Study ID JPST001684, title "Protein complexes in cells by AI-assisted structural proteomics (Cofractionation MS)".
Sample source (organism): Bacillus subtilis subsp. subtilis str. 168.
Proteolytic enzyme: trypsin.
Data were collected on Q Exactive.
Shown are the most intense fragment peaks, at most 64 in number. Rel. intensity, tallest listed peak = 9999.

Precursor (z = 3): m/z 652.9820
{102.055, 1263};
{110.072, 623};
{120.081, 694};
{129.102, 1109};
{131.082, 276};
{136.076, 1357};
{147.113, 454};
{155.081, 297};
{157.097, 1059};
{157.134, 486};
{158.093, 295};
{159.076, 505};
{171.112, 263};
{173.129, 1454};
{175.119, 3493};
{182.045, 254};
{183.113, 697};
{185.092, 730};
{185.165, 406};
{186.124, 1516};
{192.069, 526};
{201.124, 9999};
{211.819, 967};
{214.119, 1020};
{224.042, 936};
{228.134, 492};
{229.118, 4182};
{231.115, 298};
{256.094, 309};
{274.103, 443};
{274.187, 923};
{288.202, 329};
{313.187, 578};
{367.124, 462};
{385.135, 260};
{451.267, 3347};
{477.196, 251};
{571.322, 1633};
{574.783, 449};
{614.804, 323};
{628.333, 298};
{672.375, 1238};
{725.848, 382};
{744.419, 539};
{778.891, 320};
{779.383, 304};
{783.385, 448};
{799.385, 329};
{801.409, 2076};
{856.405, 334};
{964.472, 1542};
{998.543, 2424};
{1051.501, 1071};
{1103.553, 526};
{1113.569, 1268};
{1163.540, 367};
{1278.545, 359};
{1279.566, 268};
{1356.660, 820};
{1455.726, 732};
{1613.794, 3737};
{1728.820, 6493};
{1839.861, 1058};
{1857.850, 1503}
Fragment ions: 175.119: y1; 288.202: y2; 451.267: y3; 998.543: y7; 1113.569: y8; 614.804: y9^2; 1356.660: y10; 1455.726: y11; 778.891: y12^2; 1613.794: y13; 1728.820: y14; 1857.850: y15; 229.118: b2; 158.093: y1-NH3; 856.405: y14-NH3^2; 1839.861: y15-H2O; 201.124: a2; 131.082: internal GT-CO; 159.076: internal GT; 228.134: internal VQ; 256.094: internal DGT-H2O; 274.103: internal DGT; 102.055: immonium E; 136.076: immonium Y
Best hit: VEDGTVQDDYRIDYLR [99%]
PTMs: none
Mass error: +0.9 ppm
Share of listed intensity explained: 62%
Cleavages seen: 12 of 15
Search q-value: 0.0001
Organism: Bacillus subtilis